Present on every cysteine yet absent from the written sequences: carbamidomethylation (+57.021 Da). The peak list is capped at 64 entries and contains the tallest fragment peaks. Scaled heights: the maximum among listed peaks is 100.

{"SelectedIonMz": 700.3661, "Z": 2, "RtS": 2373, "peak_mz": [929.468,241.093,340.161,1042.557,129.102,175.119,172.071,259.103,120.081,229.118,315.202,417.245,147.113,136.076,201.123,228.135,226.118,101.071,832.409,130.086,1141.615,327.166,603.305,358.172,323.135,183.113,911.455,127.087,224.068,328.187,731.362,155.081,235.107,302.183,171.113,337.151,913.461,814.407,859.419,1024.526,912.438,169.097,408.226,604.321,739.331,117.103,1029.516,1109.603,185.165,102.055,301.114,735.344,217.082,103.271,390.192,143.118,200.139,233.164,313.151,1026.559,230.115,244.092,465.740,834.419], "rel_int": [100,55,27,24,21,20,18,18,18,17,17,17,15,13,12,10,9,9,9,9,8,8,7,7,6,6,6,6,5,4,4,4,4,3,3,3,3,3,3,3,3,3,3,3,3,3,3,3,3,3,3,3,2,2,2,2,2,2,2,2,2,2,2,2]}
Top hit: NGSVLPTQADIER
Estimated confidence: 90%
Modified residues: none
Elemental formula: C58H98N18O22
Monoisotopic mass: 1398.7103 Da
Share of listed intensity explained: 64%
Backbone bonds with an ion: 9 of 12
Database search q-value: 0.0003
Protein: Geranylgeranyl diphosphate reductase, chloroplastic (PTTT1_LOCUS1495, A0A8J9T4A5)
Location: 252-264
Protein's organism: Phaeodactylum tricornutum
Measured neutral mass: 1398.718 Da
Order not fixed by the main ion series: N1-G2, A9-D10, I11-E12
Fragment annotation:
101.07  imm(Q)
102.06  imm(E)
172.07  b(2)+
175.12  y(1)+
201.12  internal-DI-CO
229.12  internal-DI
230.12  internal-TQ
241.09  b(3)-H2O+
259.10  b(3)+
327.17  internal-PTQ
340.16  b(4)-H2O+
358.17  b(4)+
417.25  y(3)+
603.31  y(5)+
731.36  y(6)+
814.41  y(7)-H2O+
832.41  y(7)+
911.46  y(8)-H2O+
912.44  y(8)-NH3+
929.47  y(8)+
1024.53  y(9)-H2O+
1042.56  y(9)+
1141.62  y(10)+

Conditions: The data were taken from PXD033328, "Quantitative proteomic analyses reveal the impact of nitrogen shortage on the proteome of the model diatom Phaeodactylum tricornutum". Source species: Phaeodactylum tricornutum. Experimental condition: strain: Pt1 CCMP2561; material: cells; time: 7 days. Proteins were proteolysed with trypsin. The instrument was Q Exactive HF, and the fragmentation method was HCD.